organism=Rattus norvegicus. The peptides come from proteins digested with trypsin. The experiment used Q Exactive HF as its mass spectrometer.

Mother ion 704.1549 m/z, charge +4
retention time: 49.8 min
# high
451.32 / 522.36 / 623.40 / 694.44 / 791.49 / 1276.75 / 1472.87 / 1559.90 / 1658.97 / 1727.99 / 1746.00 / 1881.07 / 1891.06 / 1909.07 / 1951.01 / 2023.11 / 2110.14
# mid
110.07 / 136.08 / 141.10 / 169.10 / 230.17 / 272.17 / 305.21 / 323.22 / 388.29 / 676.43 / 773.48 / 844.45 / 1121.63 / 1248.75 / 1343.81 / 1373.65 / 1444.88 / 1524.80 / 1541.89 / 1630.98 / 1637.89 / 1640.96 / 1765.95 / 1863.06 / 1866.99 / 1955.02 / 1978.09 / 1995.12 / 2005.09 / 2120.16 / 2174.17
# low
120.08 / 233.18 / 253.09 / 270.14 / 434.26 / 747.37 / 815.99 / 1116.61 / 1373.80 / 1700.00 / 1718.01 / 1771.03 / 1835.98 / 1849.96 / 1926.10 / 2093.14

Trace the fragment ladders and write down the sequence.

From precursor m/z 704.1549 and charge 4+, the neutral mass comes to 2812.590 Da.

y series, reading in from the C-terminus, initial value water plus a proton (19.018):
y1 451.32: +432.30 = K(+304.21)
y2 522.36: +71.04 = A
y3 623.40: +101.04 = T
y4 694.44: +71.04 = A
y5 791.49: +97.05 = P
Going from the last y ion to the whole peptide (MH+): 2022.11 = a gap, not read here

b series read N-terminus first; origin at a proton (1.007):
b ion 844.45: +843.44 = a gap, not read here
b ion 1276.75: +432.30 = K(+304.21)
b ion 1373.80: +97.05 = P
b ion 1472.87: +99.07 = V
b ion 1559.90: +87.03 = S
b ion 1658.97: +99.07 = V
b ion 1746.00: +87.03 = S
b ion 1909.07: +163.07 = Y
b ion 2023.11: +114.04 = N
b ion 2120.16: +97.05 = P

The steps fix {843.44}K[TMTpro]PVSVSYNPATAK[TMTpro], where a mass stands for residues that they leave open.

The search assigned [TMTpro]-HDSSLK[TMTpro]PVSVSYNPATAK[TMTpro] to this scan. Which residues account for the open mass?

843.44: [TMTpro]-HDSSL, 843.441 by calculation
The peptide's calculated mass is 2812.590 Da.

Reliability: very high, 99%
Annotation:
y1+: 451.32
y2+: 522.36
y3+: 623.40
y4+: 694.44
y5+: 791.49
b5+: 844.45
b6+: 1276.75
b7+: 1373.80
b8+: 1472.87
b9+: 1559.90
b10+: 1658.97
b11+: 1746.00
b12+: 1909.07
b13+: 2023.11
b14+: 2120.16
y4-H2O+: 676.43
y5-H2O+: 773.48
b9-H2O+: 1541.89
b10-H2O+: 1640.96
b11-H2O+: 1727.99
b12-H2O+: 1891.06
b13-H2O+: 2005.09
b15-NH3+: 2174.17
a6+: 1248.75
a8+: 1444.88
a10+: 1630.98
a11+: 1718.01
a12+: 1881.07
a13+: 1995.12
int PA-CO: 141.10
int PA: 169.10
int PAT: 270.14
immonium H: 110.07
immonium Y: 136.08
tag ion: 305.21